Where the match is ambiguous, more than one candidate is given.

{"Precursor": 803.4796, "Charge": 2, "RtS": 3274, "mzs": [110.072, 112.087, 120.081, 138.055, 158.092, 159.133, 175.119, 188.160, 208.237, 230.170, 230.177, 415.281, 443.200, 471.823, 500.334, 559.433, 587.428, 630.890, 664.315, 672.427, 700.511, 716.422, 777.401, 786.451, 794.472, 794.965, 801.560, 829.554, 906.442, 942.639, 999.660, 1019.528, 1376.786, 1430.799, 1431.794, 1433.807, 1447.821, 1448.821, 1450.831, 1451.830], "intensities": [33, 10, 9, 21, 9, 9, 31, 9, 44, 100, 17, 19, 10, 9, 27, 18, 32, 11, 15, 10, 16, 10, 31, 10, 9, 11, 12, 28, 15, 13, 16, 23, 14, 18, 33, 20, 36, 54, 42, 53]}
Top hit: [+229.1629]-K[+229.1629]LEIGFNGNR (very strong, 99%)
Modifications: a TMT 6/10/11-plex tag on the N-terminus and a TMT 6/10/11-plex tag on K1
Chemical formula: C66[13C]8H122N18[15N]2O19
Theoretical neutral mass: 1604.9404 Da
Precursor mass error: +2.6 ppm
Organism: Homo sapiens
Neutral mass: 1604.945 Da
Residues the ladder does not order: F6-N7, G8-N9
Interpreted peaks:
175.119 y1
664.315 y6
777.401 y7
906.442 y8
1019.528 y9
587.428 b1
700.511 b2
829.554 b3
942.639 b4
999.660 b5
500.334 b5++
630.890 b7++
716.422 b9++
158.092 y1-NH3
443.200 y4-NH3
559.433 a1
801.560 a3
794.472 p-H2O++
794.965 p-NH3++
112.087 immonium R-NH3
120.081 immonium F
230.170 whole tag

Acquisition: The sample was obtained from Homo sapiens. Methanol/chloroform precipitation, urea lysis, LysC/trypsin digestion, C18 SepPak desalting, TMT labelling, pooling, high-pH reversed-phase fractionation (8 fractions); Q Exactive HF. Recorded for this sample: run type: fraction series; material: cells; fraction: 7. Proteolysis was carried out with trypsin. MS2 spectra: HCD, acquired on Q Exactive HF.